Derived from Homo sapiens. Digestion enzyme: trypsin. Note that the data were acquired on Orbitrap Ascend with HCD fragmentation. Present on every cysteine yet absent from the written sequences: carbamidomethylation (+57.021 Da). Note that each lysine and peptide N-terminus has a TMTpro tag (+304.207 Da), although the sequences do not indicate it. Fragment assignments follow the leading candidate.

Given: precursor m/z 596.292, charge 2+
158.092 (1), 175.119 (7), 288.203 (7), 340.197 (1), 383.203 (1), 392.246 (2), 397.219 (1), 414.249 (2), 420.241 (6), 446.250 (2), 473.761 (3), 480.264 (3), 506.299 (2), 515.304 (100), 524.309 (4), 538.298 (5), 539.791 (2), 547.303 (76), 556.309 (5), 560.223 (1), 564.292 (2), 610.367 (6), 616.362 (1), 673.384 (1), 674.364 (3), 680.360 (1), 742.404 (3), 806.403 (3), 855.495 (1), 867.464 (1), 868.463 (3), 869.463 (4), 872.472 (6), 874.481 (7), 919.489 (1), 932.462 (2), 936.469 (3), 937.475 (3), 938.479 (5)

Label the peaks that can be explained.
158.092: y1-NH3, 175.119: y1, 288.203: y2, 392.246: a1, 414.249: y4-H3PO4, 420.241: b1, 547.303: precursor-H3PO4^2, 564.292: precursor-CH4SO^2, 616.362: b3-CH4SO, 673.384: b4-CH4SO, 674.364: y6-H3PO4, 680.360: b3, 806.403: b5-H3PO4, 919.489: b6-H3PO4

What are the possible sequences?
DM(+15.99)LGS(+79.97)LR - very high, 99%